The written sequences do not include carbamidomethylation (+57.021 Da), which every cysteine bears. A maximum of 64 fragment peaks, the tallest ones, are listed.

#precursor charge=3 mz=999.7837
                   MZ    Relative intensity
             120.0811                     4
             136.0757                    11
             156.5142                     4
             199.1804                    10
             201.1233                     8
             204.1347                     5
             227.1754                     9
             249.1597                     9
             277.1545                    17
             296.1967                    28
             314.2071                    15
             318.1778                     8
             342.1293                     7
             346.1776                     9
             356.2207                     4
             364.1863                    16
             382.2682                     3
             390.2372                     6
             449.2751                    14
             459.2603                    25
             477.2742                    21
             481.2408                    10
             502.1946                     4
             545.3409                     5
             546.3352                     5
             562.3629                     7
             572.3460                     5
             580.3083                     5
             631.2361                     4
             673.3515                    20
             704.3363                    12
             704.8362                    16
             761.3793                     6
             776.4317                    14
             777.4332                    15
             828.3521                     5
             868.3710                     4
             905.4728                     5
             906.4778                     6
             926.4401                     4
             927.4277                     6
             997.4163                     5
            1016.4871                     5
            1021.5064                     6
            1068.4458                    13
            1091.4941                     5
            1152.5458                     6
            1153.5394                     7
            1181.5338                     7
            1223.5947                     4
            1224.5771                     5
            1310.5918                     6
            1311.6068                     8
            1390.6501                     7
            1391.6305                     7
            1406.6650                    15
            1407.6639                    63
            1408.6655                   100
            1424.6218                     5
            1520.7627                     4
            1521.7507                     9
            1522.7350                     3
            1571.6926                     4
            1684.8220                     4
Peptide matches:
1) GVPEDPNFQSSGINFDNYDDIPVDASGK (confidence 60%)
Precursor neutral mass: 2996.329 Da
Interpreted peaks: 120.0811 is Imm-F, 136.0757 is Imm-Y, 204.1347 is y2, 673.3515 is y7, 1016.4871 is y10, 1310.5918 is b13-H2O, 1311.6068 is b13-NH3, 1424.6218 is b14-H2O, 1571.6926 is b15-H2O

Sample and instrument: Proteolysis was carried out with trypsin. These are HCD spectra.